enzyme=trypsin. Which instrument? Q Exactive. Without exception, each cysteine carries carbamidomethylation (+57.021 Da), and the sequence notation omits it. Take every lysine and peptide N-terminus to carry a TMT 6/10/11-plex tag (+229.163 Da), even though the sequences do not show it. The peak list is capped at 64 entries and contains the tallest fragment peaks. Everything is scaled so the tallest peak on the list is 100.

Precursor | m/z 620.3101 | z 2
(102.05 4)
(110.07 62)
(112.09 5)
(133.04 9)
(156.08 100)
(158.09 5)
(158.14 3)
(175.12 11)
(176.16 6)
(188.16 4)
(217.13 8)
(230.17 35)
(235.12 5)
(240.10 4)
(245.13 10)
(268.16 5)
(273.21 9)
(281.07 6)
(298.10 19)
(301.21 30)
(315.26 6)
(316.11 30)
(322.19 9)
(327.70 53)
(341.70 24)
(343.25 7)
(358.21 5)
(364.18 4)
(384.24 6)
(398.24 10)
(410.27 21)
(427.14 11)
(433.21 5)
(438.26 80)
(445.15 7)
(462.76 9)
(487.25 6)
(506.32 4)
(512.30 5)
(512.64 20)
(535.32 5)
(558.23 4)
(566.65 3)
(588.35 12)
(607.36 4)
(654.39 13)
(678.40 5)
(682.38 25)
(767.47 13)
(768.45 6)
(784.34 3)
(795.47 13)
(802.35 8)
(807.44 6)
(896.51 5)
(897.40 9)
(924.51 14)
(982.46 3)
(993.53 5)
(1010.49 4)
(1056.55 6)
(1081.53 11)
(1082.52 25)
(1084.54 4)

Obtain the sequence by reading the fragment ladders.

The 2+ precursor ion, m/z 620.3101, has neutral mass 1238.606 Da.

y series, C-terminal end first, starting from the mass of water plus a proton (19.018):
y1 156.08: +137.06 = H
y2 316.11: +160.03 = C(+57.02)
y3 445.15: +129.04 = E
y4 558.23: +113.08 = L/I
y6 802.35: +244.12 = tentatively F + P, or L/I + M, order unknown
From the last y ion to the intact peptide (MH+): 437.26 = tentatively A + H, after taking off the terminal +229.16, order unknown

For the b series, read from the N-terminus and start from a proton (1.007):
b1 301.21: +300.20 = A with the terminal +229.16
b2 438.26: +137.05 = H
b3 535.32: +97.06 = P
b4 682.38: +147.06 = F
b5 795.47: +113.09 = L/I
b6 924.51: +129.04 = E
b7 1084.54: +160.03 = C(+57.02)
Mass difference, last b ion to MH+ minus H2O: 137.06 = H

Peptide: AHPFIECH | calculated mass: 1238.607 Da. The masses do not tell L from I, so that choice is not read from the ladders.

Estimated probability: 99%
What each peak is:
ion	m/z
y(1)	156.08
y(2)	316.11
y(3)	445.15
y(4)	558.23
y(6)	802.35
b(1)	301.21
b(2)	438.26
b(3)	535.32
b(4)	682.38
b(4)(2+)	341.70
b(5)	795.47
b(5)(2+)	398.24
b(6)	924.51
b(6)(2+)	462.76
b(7)	1084.54
y(2)-H2O	298.10
y(3)-H2O	427.14
y(6)-H2O	784.34
a(1)	273.21
a(2)	410.27
a(4)	654.39
a(5)	767.47
a(6)	896.51
a(7)	1056.55
PF-CO internal	217.13
HP internal	235.12
PF internal	245.13
PFI internal	358.21
PFIE internal	487.25
imm E	102.05
imm H	110.07
imm C(cam)	133.04
whole tag	230.17